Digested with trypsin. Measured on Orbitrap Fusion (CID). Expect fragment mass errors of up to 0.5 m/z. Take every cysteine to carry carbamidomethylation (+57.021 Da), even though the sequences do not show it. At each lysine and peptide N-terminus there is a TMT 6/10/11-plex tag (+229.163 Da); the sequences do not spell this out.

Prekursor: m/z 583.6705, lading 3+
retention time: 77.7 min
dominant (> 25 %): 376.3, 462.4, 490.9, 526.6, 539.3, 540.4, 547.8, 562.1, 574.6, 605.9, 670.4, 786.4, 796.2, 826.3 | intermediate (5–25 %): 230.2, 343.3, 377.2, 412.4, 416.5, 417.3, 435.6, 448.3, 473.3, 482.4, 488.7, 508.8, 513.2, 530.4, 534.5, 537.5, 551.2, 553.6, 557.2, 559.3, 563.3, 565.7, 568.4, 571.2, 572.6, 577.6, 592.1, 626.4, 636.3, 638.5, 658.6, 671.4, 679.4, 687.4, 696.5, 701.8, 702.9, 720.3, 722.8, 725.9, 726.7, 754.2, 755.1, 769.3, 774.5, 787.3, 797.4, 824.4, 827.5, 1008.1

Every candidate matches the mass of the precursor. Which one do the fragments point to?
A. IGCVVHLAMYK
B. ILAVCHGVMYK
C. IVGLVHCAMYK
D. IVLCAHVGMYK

B: ILAVCHGVMYK. Matching b and y ions: 8 for A, 15 for B, 7 for C and 11 for D.

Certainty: 99%
Identified fragments: 343.3 -> b1, 376.3 -> y1, 377.2 -> y1 13C, 462.4 -> b6²⁺, 482.4 -> y6²⁺, 490.9 -> b7²⁺, 539.3 -> y2, 540.4 -> b8²⁺, 562.1 -> y7²⁺, 577.6 -> parent-H2O³⁺, 605.9 -> b9²⁺, 626.4 -> b4, 670.4 -> y3, 671.4 -> y3 13C, 687.4 -> b10²⁺, 769.3 -> y4, 786.4 -> b5, 787.3 -> b5 13C, 826.3 -> y5, 827.5 -> y5 13C